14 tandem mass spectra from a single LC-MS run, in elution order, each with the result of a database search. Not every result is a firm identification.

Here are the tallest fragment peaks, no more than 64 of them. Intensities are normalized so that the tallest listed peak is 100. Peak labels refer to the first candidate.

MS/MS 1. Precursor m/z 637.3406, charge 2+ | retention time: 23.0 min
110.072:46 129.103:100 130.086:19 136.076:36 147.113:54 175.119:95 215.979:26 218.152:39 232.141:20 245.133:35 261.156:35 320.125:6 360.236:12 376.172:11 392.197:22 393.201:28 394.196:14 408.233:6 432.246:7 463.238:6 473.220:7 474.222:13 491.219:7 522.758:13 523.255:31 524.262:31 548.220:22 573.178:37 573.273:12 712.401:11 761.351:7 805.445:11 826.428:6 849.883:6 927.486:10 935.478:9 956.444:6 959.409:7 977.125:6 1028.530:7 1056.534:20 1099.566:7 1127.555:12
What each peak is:
147.11	y1 +K
218.15	y2 +A
712.40	b6
927.49	b8 +SQ
1056.53	b9 +E
1127.56	b10 +A
129.10	y1-H2O
130.09	y1-NH3
Peptide: LREIAESQEAK (medium, 80%); or anything else (very low, 20%)

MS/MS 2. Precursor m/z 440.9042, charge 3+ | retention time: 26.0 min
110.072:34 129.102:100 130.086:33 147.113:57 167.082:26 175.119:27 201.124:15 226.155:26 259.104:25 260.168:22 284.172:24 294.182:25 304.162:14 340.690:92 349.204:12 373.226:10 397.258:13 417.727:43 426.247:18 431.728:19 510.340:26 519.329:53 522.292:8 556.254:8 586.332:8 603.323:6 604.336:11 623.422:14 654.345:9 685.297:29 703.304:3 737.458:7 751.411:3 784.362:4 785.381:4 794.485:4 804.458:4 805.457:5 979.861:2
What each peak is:
147.11	y1 +K
294.18	y2 +F
519.33	y4 +PK
260.17	y4²⁺
804.46	y7 +GEV
703.30	b6
129.10	y1-H2O
130.09	y1-NH3
522.29	y9-NH3²⁺
556.25	b5-H2O
685.30	b6-H2O
784.36	b7-H2O
373.23	internal-PKF
Peptide: EMQKGEVPKFK (fairly high, 95%)
PTMs: none | Elemental formula: C59H97N15O17S | Calculated monoisotopic mass: 1319.6908 Da | Share of listed intensity explained: 42% | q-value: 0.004 | Protein's organism: Mus musculus

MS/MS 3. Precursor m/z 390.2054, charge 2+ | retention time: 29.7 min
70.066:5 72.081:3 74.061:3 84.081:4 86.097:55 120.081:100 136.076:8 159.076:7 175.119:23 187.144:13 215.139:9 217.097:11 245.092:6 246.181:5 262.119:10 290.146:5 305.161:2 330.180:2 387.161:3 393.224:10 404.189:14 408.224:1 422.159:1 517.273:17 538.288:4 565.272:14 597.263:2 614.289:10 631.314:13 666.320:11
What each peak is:
175.12	y1 +R
393.22	y3 +AF
565.27	y5 +GD
666.32	y6 +T
215.14	b2 +LT
305.16	y2-NH3
187.14	a2
159.08	internal-TG
74.06	Imm-T
86.10	Imm-L/I
120.08	Imm-F
Peptide: LTGDAFR (medium, 70%); or anything else (very low, 30%)

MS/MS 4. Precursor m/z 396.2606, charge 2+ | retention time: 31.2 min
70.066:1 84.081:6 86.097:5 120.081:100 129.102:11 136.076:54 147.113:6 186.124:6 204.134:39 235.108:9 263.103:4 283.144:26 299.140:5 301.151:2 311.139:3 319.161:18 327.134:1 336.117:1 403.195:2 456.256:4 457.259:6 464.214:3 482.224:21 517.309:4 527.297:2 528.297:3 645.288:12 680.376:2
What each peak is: none made
Peptide: no reliable match

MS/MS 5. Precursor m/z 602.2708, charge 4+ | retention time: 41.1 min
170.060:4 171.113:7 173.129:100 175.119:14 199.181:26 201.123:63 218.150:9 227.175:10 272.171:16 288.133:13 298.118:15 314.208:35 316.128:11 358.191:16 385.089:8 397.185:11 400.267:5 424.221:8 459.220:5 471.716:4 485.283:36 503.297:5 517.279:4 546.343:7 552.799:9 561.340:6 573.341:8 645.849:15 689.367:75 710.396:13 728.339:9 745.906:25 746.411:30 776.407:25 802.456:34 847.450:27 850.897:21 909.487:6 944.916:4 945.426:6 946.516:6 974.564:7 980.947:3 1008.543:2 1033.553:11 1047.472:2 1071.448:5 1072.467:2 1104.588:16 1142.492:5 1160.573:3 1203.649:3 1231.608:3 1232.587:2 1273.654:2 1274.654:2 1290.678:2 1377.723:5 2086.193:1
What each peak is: none made
Peptide: not identified

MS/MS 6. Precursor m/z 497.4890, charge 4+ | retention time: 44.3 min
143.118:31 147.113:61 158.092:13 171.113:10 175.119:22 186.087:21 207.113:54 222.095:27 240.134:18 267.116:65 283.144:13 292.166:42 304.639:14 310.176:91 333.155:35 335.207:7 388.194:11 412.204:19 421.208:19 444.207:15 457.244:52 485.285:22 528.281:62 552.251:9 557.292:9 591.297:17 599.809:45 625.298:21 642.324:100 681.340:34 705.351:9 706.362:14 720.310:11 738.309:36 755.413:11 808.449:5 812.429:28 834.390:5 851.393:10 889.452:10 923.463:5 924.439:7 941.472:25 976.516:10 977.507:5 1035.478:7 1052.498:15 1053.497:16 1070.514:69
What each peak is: none made
Peptide: no peptide assigned
Seems to contain ions of: MYKEEGLNAFYK, charge 3, m/z 498.24; its peaks: y1 147.11, y2 310.18, y3 457.24, y4 528.28, b4 552.25, y5 642.32, b6 738.31, y6 755.41, y7 812.43, b7 851.39, y8 941.47, y9 1070.51

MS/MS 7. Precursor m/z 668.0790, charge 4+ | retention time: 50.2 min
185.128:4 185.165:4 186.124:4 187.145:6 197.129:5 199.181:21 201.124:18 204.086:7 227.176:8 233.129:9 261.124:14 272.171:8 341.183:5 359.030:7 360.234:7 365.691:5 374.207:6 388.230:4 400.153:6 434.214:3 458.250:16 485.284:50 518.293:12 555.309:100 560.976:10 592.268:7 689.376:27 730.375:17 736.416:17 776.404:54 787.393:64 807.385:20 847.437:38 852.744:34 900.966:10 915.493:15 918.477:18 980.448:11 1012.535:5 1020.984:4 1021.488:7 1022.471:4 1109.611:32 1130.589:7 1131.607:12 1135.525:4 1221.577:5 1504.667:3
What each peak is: none made
Peptide: unassigned

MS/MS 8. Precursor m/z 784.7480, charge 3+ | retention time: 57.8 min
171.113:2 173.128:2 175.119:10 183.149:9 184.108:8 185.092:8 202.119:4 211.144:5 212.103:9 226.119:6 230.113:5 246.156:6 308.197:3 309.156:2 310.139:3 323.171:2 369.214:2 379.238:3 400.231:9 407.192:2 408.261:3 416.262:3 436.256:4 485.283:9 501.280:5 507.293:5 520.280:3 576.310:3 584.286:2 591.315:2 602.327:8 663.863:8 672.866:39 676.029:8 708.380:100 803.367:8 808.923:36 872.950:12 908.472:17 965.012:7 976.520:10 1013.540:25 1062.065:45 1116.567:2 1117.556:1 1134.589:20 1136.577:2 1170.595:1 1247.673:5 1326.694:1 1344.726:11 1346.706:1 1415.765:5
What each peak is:
175.12	y1 +R
416.26	y3 +LQ
808.92	y14²⁺
872.95	y15²⁺ +Q
908.47	y16²⁺ +A
965.01	y17²⁺ +L
1013.54	y18²⁺ +P
676.03	y18³⁺
1062.07	y19²⁺ +P
708.38	y19³⁺
230.11	b2 +QT
212.10	b2-H2O
309.16	b3-H2O
310.14	b3-NH3
407.19	b4-NH3
520.28	b5-NH3
591.32	b6-NH3
202.12	a2
183.15	internal-PL-CO
185.09	internal-PS
211.14	internal-PL
226.12	internal-QP
308.20	internal-PPL
507.29	internal-PPLAQ
Peptide: QTPPLAQPSASPYREALELQR (fairly high, 90%)
PTMs: none | Elemental formula: C103H166N30O33 | Calculated monoisotopic mass: 2351.2234 Da | Share of listed intensity explained: 65% | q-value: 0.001 | Protein's organism: Mus musculus

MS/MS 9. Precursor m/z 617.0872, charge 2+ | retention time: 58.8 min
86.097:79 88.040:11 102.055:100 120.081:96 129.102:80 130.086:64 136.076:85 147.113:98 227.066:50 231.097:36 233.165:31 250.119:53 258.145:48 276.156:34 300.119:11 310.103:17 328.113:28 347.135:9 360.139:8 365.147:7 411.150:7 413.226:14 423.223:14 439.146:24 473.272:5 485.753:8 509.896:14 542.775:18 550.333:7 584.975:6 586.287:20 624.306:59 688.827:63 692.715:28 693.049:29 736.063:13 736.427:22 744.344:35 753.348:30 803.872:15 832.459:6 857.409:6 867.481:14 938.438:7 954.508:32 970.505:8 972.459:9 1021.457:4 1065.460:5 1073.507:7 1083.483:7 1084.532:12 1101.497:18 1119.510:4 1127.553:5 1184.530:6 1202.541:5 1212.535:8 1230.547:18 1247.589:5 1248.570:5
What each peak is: none made
Peptide: no peptide assigned

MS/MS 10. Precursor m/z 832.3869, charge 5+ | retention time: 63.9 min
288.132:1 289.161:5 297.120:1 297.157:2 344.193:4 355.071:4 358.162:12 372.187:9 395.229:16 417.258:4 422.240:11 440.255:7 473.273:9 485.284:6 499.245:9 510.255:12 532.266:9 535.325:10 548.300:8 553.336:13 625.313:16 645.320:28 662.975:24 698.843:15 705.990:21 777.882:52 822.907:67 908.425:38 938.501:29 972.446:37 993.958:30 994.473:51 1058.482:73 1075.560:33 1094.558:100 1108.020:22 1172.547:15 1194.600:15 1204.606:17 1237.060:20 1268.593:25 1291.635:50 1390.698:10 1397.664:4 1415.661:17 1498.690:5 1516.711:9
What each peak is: none made
Peptide: no confident match

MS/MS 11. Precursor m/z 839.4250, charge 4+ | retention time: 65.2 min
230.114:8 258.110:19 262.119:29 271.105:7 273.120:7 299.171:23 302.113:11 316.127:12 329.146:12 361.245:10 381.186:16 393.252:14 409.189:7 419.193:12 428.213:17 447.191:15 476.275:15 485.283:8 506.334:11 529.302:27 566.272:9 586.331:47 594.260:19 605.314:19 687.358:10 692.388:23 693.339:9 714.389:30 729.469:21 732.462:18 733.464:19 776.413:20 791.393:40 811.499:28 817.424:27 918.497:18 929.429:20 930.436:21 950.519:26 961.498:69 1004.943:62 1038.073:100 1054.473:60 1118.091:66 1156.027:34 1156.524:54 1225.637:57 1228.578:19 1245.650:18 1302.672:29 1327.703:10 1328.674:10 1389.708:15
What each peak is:
729.47	y6
918.50	y16²⁺
1038.07	y19²⁺ +PAA
692.39	y19³⁺
1118.09	y21²⁺ +GC
1225.64	y23²⁺ +SQ
817.42	y23³⁺
299.17	b3 +VAQ
428.21	b4 +E
811.50	y7-NH3
258.11	internal-AAD
273.12	internal-SQG
329.15	internal-AQE
Peptide: VAQEFGSSVSQGCPAADSQRPSTVHVLSQLLR (low, 60%); or anything else (low, 40%)

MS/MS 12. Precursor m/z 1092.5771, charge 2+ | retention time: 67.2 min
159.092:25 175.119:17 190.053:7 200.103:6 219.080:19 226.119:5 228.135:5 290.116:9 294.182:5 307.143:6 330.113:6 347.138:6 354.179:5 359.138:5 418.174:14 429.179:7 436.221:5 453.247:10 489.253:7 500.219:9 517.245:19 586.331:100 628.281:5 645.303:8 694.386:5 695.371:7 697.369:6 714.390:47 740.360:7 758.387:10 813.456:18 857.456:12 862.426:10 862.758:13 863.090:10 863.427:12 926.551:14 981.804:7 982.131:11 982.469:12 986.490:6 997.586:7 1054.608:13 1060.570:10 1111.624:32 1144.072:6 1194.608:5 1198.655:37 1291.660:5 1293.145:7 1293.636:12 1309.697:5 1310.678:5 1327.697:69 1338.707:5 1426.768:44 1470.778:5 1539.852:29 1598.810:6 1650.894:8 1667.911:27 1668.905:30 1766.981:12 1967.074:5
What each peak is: none made
Peptide: none found

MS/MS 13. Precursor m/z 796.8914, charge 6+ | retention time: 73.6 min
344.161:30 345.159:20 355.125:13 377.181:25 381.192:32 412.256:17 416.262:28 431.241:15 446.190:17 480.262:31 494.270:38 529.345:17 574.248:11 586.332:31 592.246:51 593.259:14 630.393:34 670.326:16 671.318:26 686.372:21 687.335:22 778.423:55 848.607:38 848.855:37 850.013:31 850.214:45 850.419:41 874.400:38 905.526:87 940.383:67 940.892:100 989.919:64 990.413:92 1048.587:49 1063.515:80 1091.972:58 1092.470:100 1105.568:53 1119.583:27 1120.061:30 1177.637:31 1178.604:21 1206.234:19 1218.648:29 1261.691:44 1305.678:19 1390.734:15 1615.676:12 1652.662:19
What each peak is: none made
Peptide: unidentified

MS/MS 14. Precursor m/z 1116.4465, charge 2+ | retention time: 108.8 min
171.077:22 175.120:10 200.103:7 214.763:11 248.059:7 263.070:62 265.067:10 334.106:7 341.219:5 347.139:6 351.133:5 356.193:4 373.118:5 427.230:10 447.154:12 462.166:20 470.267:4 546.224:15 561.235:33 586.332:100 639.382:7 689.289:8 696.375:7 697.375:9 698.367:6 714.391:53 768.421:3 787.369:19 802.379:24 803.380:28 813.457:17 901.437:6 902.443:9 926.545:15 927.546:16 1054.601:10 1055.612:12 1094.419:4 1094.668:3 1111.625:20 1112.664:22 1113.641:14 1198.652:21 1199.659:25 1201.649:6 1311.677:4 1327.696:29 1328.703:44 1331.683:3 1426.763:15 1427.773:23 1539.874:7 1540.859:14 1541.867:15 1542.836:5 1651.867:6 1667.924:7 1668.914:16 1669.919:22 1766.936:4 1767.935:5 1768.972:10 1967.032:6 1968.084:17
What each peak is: none made
Peptide: not identified

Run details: The sample was prepared from Mus musculus. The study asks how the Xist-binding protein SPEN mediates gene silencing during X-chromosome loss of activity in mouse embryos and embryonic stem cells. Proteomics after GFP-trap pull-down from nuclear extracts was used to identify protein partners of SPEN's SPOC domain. Sample details: material: nuclear extract; extract: GFP-trap immunoprecipitate. Cleavage enzyme: trypsin. Fragmentation: HCD; instrument: Q Exactive HF-X.